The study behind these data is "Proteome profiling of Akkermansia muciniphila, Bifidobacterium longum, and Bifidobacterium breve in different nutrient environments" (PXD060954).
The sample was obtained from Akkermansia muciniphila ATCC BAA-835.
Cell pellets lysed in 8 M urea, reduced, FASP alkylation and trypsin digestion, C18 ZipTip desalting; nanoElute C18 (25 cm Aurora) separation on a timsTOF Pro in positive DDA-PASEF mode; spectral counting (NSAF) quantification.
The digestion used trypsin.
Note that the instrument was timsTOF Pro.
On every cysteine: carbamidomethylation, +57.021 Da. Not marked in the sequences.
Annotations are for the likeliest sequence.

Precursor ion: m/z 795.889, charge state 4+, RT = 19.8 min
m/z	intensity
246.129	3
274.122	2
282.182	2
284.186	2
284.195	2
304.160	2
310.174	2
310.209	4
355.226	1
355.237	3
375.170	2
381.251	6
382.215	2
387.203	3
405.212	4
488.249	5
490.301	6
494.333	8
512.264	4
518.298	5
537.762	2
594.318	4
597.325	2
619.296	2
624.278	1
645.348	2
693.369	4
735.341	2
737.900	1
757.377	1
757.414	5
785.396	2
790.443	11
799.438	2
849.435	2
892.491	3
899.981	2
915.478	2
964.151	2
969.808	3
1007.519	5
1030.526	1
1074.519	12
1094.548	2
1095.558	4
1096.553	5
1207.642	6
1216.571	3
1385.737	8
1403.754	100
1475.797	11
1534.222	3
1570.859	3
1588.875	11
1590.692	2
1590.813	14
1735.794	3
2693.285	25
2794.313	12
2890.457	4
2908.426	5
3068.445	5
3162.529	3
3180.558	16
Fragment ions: y2 +ER 304.160, y6 757.414, y8 +GT 915.478, y9 +D 1030.526, y11 +DA 1216.571, y17++ 899.981, y25 2693.285, y26 +T 2794.313, y27+++ +L 969.808, y28++ +C 1534.222, b2 +IC 274.122, b3 +L 387.203, b4 +T 488.249, a2 246.129
Likeliest peptide: ICLTPEDEGTHELGLSIVDADGTPLDKER (confidence 90%)
Mods: only the fixed ones; Elemental formula: C134H218N36O51S; Matched intensity: 18%; Backbone bonds with an ion: 10 of 28; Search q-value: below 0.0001; Organism: Akkermansia muciniphila; Residues the ladder does not order: P5-E12, L13-V18, D19-A20, G22-T23, P24-K27, E28-R29
Probably mixed in: LGIAYPEITEMQAR (2+), giving b3 284.195, b5 518.298, y6 735.341, y9 1074.519